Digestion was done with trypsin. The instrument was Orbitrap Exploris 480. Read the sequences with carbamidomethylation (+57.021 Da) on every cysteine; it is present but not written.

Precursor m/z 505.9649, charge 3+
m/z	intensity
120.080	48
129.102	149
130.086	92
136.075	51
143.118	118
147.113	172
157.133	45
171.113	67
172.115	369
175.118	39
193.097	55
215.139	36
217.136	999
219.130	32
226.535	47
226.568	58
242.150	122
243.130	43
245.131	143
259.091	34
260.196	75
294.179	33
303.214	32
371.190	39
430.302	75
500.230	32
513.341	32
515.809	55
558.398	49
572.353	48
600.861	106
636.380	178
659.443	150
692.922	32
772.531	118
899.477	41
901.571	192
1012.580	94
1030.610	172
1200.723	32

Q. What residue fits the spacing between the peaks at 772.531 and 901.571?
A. Observed difference: 129.040. Matching residue: glutamate (E). Residue mass: 129.043.

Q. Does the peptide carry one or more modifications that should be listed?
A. No, none.

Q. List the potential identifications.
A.
* MIAGLEEITKGIIK - 99%

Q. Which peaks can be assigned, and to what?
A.
129.102,y1-H2O
130.086,y1-NH3
143.118,GL-CO internal
147.113,y1
171.113,GL internal
215.139,IT internal
217.136,a2
242.150,IAG internal
245.131,b2
259.091,EE internal
260.196,y2
371.190,AGLE internal
430.302,y4
515.809,y9++
558.398,y5
572.353,y10++
600.861,y11++
636.380,y12++
659.443,y6
692.922,y13++
772.531,y7
901.571,y8
1030.610,y9
1200.723,y11

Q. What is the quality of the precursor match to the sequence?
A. Theory gives m/z 505.9653; the error is then -0.9 ppm.

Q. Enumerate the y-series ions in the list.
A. y1, y2, y4, y5, y6, y7, y8, y9, y10, y11, y12 and y13.